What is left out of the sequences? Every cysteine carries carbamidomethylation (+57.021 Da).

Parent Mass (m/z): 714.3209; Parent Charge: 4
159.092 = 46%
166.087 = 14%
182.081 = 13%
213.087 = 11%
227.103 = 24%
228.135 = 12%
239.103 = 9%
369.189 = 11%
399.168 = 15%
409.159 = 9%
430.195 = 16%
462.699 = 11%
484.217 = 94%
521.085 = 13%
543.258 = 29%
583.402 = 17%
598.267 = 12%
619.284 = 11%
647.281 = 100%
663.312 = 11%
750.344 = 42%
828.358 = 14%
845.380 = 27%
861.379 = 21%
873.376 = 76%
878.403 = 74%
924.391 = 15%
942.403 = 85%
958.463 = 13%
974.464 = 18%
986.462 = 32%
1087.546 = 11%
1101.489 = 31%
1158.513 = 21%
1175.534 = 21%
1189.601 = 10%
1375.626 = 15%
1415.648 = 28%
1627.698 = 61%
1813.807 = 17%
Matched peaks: y1 +F (166.087), y4 +REM[Oxidation] (598.267), y7 +QSE (942.403), b3 +RPD (369.189), b4 +D (484.217), b5 +Y (647.281), b7 +PE (873.376), b8 +L (986.462), b9 +N[Deamidated] (1101.489), b10 +G (1158.513), b12 +KE (1415.648), b15 +PDW (1813.807), y5-CH4SO (663.312), y6-CH4SO (750.344), y7-CH4SO (878.403), y7-H2O (924.391), y7-H2O++ (462.699), y11-CH4SO (1375.626), a5 (619.284), a7 (845.380), a8 (958.463), internal PD (213.087), internal PE (227.103), internal VQ (228.135), internal PDW (399.168), internal N[Deamidated]GKE (430.195), imm(W) (159.092)
Rank 1: RPDDYPELN[Deamidated]GKEPDWVQSEREM[Oxidation]F
Confidence in the match: 0.99
Could also be: none in contention
Modifications: deamidation on N9 and oxidation on M22
Elemental formula: C124H180N32O44S
Calculated mass: 2853.2552 Da
Precursor mass error: -0.2 ppm
Share of listed intensity explained: 78%
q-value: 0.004
Observed mass: 2853.254 Da

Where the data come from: Material from Caenorhabditis elegans was analysed. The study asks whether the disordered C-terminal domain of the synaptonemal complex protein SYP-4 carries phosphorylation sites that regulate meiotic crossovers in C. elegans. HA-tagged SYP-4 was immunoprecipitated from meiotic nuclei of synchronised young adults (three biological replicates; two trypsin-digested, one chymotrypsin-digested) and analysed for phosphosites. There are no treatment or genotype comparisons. Recorded for this sample: strain: syp-4::ha(ie29); gfp::cosa-1(meIs8); genotype: HA-tagged SYP-4, GFP-tagged COSA-1; material: meiotic nuclei from germline; time: young adult (48 hours after L1); medium: peptone-enriched nematode growth medium with E. coli OP50; treatment: bait: anti-HA antibody (SYP-4::HA); extract: anti-HA immunoprecipitation, in-gel digestion. Protease used: chymotrypsin.